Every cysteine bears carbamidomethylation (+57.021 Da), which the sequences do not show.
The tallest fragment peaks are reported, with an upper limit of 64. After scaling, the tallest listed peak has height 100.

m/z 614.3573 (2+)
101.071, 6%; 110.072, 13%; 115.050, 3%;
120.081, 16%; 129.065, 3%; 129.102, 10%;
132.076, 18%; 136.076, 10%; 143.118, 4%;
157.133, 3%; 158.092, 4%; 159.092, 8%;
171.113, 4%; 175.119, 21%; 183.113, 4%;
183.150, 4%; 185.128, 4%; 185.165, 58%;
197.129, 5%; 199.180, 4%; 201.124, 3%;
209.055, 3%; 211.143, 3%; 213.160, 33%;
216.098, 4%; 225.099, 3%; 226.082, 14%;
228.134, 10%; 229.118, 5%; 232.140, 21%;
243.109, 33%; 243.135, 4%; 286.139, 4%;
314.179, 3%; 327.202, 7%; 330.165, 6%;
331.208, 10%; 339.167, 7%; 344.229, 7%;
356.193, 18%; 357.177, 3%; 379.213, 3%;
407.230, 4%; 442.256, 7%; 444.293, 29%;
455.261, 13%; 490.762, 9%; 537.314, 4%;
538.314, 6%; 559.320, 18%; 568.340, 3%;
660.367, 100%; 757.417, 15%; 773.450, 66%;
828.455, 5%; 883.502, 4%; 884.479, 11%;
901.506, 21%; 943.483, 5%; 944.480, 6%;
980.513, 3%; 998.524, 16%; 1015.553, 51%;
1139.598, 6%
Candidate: VLNQITDLVGR (prob. 99%)
Mods: none
Molecular formula: C53H94N16O17
Theoretical neutral mass: 1226.6983 Da
Matched intensity: 71%
Bonds covered: 9 of 10
Precursor neutral mass: 1226.700 Da
Residues whose order the peaks leave open: V1-L2
Ions assigned: 101.071 -> Q immonium, 158.092 -> y1-NH3, 175.119 -> y1, 185.165 -> a2, 201.124 -> internal DL-CO, 213.160 -> b2, 228.134 -> internal LN, 229.118 -> internal DL, 232.140 -> y2, 243.109 -> internal NQ, 314.179 -> y3-NH3, 327.202 -> b3, 330.165 -> internal ITD, 331.208 -> y3, 356.193 -> internal LNQ, 442.256 -> y8-H2O++, 444.293 -> y4, 455.261 -> b4, 559.320 -> y5, 568.340 -> b5, 660.367 -> y6, 773.450 -> y7, 883.502 -> y8-H2O, 884.479 -> y8-NH3, 901.506 -> y8, 998.524 -> y9-NH3, 1015.553 -> y9

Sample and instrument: enzyme=trypsin.